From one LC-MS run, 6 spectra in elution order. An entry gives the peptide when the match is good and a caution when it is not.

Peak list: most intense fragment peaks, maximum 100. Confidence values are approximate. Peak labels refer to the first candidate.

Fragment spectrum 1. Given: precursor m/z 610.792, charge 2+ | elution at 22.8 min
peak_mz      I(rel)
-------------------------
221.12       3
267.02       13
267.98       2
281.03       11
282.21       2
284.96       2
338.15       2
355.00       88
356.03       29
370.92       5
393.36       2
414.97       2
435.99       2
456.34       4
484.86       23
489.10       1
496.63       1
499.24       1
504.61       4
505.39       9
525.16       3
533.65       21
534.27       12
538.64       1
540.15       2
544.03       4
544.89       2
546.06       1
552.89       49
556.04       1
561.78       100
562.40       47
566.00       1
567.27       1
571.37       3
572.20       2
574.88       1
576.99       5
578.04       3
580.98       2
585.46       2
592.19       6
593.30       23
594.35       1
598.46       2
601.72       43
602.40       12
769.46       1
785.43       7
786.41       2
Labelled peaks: 785.43: y7+, 456.34: y9-H3PO4++, 484.86: y10-H3PO4++, 505.39: y9++ or a6+, 533.65: y11-H3PO4++ or y10++, 561.78: p-H3PO4++, 786.41: y7+ 13C
Top candidate: GPGGS[+79.9663]PSGLQKR, 90%; alternatively GPGGSPS[+79.9663]GLQKR, 10%
Localization is not certain.
Calculated monoisotopic mass: 1219.5711 Da | Intensity explained: 29% | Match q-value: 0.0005 | Protein: Protein phosphatase 1 regulatory subunit 14A (Ppp1r14a, Q91VC7) | Stretches of unproven order: G1-S5, P6-R12

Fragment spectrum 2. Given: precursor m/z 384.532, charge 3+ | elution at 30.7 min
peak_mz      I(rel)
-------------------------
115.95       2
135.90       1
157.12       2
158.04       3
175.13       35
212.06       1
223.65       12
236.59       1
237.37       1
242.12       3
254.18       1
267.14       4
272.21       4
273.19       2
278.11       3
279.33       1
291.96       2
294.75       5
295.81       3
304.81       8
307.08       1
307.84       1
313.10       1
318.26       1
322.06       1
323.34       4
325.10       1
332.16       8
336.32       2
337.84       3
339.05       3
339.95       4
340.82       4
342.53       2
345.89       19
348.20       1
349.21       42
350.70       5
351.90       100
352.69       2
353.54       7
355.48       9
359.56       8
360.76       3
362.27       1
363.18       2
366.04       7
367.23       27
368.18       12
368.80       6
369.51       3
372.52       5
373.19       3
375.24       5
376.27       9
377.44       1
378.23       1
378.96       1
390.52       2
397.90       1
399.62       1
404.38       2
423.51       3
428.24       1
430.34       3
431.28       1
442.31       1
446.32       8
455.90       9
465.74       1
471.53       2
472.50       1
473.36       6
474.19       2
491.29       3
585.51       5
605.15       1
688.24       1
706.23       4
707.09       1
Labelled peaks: 175.13: y1+ +R, 349.21: y3+ +SS, 446.32: y4+ +P, 223.65: y4++, 267.14: y5++ +S, 455.90: y8++ +LS[+79.9663]P, 242.12: b2+ +LK, 355.48: b3+ +L, 332.16: y3-NH3+, 304.81: b6-H3PO4++, 351.90: p-H3PO4+++
Top candidate: LKLS[+79.9663]PSPSSR, 65%; alternatively LKLSPS[+79.9663]PSSR, 25%
Localization is not certain.

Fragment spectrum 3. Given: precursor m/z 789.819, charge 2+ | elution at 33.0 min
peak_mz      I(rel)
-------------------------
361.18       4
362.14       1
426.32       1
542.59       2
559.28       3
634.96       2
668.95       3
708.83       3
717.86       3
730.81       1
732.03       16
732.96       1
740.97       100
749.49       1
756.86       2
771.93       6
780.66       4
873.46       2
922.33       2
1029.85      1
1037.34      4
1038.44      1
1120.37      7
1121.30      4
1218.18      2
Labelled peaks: 717.86: y11++, 922.33: b9+, 1037.34: b10+ +D, 559.28: y4-H3PO4+, 668.95: y11-H3PO4++, 708.83: y11-H2O++, 1120.37: b11-H3PO4+, 740.97: p-H3PO4++, 780.66: p-H2O++, 1038.44: b10+ 13C, 1121.30: b11-H3PO4+ 13C
Top candidate: GSSFQSGRDDT[+79.9663]WR, 90%
Calculated monoisotopic mass: 1577.6260 Da | Intensity explained: 76% | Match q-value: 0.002 | Protein: Exocyst complex component 2 (Exoc2, Q9D4H1) | Stretches of unproven order: G1-S2, S3-D9, T11-R13

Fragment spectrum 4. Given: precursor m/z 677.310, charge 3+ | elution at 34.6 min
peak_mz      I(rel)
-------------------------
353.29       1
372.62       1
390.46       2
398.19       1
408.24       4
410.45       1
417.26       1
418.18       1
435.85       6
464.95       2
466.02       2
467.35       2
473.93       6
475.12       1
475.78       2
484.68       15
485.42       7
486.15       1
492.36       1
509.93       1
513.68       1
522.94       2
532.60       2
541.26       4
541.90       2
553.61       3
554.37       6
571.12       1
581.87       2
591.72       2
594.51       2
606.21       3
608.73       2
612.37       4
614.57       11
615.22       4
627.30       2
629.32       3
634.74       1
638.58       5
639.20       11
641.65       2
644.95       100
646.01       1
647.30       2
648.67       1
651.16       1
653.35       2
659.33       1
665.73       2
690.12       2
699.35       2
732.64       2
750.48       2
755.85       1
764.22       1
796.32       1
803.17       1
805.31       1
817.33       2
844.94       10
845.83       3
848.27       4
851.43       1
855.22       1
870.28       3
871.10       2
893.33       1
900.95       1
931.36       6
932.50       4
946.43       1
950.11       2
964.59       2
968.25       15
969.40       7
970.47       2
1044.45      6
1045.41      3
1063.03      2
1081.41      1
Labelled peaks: 968.25: y8+, 484.68: y8++, 541.26: y9++ +L, 591.72: y10++ +T, 848.27: b7+, 870.28: y8-H3PO4+, 931.36: b8-H2O+, 1044.45: b9-H2O+, 844.94: b15-H3PO4++, 644.95: p-H3PO4+++, 871.10: y8-H3PO4+ 13C, 932.50: b8-H2O+ 13C, 969.40: y8+ 13C, 1045.41: b9-H2O+ 13C
Top candidate: RIQSS[+79.9663]PVTLPGDKC[+57.0215]S[+79.9663]PK, 85%; alternatively RIQS[+79.9663]SPVTLPGDKC[+57.0215]S[+79.9663]PK, 15%
Localization is not certain.
Calculated monoisotopic mass: 2028.9105 Da | Intensity explained: 53% | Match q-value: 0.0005 | Protein: Kinesin-like protein KIF24 (Kif24, Q6NWW5) | Stretches of unproven order: R1-V7, P10-K17

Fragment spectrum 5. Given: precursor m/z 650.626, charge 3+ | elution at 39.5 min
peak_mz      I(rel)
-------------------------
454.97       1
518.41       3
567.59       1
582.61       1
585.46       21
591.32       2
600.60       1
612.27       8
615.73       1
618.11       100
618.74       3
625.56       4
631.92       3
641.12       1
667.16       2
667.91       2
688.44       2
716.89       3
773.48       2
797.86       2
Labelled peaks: 518.41: y4+, 631.92: b9++, 667.16: b10++ +A, 716.89: b11++ +V, 773.48: b12++ +L, 618.74: b10-H3PO4++, 667.91: b11-H3PO4++, 618.11: p-H3PO4+++
Top candidate: TRS[+79.9663]QS[+79.9663]REEQAVLMVR, 85%; alternatively T[+79.9663]RSQS[+79.9663]REEQAVLMVR, 10%; alternatively T[+79.9663]RS[+79.9663]QSREEQAVLMVR, 5%
Localization is not certain.
Calculated monoisotopic mass: 1948.8591 Da | Intensity explained: 72% | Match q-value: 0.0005 | Protein: GAS2-like protein 1 (Gas2l1, Q8JZP9) | Stretches of unproven order: T1-Q9, M13-R15

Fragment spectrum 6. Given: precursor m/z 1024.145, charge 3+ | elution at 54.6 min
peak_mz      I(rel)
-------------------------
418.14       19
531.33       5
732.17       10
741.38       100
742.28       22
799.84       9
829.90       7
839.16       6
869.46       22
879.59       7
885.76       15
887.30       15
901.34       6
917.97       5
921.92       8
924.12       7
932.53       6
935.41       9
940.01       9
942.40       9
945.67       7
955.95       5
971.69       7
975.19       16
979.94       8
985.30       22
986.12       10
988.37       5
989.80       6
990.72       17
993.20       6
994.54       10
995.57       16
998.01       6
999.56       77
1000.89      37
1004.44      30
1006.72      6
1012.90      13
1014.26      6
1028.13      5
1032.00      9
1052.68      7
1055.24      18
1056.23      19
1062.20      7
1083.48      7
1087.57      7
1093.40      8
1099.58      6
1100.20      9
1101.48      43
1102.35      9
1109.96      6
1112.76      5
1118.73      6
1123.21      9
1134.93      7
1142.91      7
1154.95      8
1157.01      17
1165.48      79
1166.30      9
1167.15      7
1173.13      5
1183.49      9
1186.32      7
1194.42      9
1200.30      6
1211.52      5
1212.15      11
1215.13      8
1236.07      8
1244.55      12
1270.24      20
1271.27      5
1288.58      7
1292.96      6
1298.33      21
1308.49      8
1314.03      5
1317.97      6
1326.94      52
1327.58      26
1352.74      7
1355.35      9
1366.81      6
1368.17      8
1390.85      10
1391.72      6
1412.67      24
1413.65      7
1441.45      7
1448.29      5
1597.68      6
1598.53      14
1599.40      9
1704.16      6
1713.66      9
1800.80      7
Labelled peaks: 418.14: y3+ +QDR, 531.33: y4+ +I, 741.38: y6+ +PL, 869.46: y7+ +Q, 1183.49: y9+ +QW, 829.90: y13++, 887.30: y14++ +N, 1000.89: y16++ +DI, 942.40: b9+, 1298.33: b12+ +KDI, 1412.67: b13+ +N, 1598.53: b14+ +W, 799.84: b14++, 1713.66: b15+ +D, 1800.80: b16+ +S, 1101.48: b19++ +SQW, 1326.94: b23++, 999.56: b18-H2O++, 1165.48: b20++ or y19++, 1413.65: b13+ 13C, 1599.40: b14+ 13C
Top candidate: [-17.0265]-QPC[+57.0215]ASQSSLKDINWDSSQWQPLIQDR, 99%
Calculated monoisotopic mass: 3069.4250 Da | Intensity explained: 44% | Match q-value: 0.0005 | Protein: Regulator of nonsense transcripts 1 (Upf1, Q9EPU0) | Stretches of unproven order: Q1-L9, D11-I12, Q18-W19, P21-L22, Q24-R26

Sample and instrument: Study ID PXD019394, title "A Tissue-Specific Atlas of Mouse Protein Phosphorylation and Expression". Organism of origin: Mus musculus. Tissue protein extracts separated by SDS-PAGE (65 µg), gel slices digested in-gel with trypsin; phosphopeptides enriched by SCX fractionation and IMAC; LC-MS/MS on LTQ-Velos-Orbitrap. Experimental condition: run type: fraction series; material: testis; extract: phosphopeptides, SCX-IMAC enrichment; fraction: 10. The digesting enzyme was trypsin. Tandem mass spectra were obtained by CID. Fragment tolerance: 0.5 m/z.